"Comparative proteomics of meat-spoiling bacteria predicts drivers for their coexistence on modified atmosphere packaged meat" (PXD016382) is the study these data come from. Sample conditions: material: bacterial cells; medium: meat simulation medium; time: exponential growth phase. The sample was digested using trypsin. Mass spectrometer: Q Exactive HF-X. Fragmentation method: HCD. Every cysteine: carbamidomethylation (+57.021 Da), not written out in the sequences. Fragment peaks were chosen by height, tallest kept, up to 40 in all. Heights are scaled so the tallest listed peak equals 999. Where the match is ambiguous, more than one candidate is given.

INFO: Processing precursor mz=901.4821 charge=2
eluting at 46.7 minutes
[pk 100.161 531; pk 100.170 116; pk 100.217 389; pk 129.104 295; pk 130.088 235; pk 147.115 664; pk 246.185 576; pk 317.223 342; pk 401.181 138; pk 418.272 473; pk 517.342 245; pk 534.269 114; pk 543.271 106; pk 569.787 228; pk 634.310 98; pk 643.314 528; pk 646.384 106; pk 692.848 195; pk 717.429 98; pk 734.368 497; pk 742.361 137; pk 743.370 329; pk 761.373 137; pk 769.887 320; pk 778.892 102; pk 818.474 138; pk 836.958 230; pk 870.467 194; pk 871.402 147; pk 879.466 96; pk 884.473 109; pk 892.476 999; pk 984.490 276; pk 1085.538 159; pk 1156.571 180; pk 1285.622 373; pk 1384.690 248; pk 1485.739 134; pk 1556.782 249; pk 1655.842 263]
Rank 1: ERDNVQELTAEVTAVK - confident, 99%
PTMs: none
Molecular formula: C75H128N22O29
Monoisotopic mass: 1800.9218 Da
Error: +15.5 ppm
Share of listed intensity explained: 85%
Protein: ATP synthase subunit delta (atpH, A0A1D2JXZ1)
Protein positions: 21-36
Assigned peaks: {"129.10": "y1-H2O", "130.09": "y1-NH3", "147.12": "y1", "246.19": "y2", "317.22": "y3", "401.18": "b3", "418.27": "y4", "517.34": "y5", "534.27": "b9-H2O++", "543.27": "b9++", "569.79": "b10-H2O++", "634.31": "b11-H2O++", "643.31": "b11++", "646.38": "y6", "692.85": "b12++", "717.43": "y7", "734.37": "b13-H2O++", "742.36": "b6", "743.37": "b13++", "769.89": "b14-H2O++", "778.89": "b14++", "818.47": "y8", "836.96": "y15++", "871.40": "b7", "892.48": "p-H2O++", "984.49": "b8", "1085.54": "b9", "1156.57": "b10", "1285.62": "b11", "1384.69": "b12", "1485.74": "b13", "1556.78": "b14", "1655.84": "b15"}